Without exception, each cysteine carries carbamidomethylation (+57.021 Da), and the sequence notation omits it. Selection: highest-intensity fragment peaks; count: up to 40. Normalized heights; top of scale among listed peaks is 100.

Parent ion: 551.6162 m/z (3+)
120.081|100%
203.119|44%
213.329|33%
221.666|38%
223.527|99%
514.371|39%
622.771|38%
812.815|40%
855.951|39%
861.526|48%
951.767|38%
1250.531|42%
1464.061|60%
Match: FMPEDTAAEFLLLR (60%)
Measured neutral mass: 1651.827 Da
Peak assignments: y4 514.371, y7 +AEF 861.526, imm. F 120.081

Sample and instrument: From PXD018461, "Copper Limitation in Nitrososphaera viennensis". The origin of the sample is Nitrososphaera viennensis EN76. Sample conditions: strain: EN76; material: cells; treatment: copper limitation (TETA chelator); time: 13 days; extract: TRIzol protein extract. Protease used: trypsin. The instrument used was Q Exactive Plus. Note that fragments of known charge are reported as if singly charged.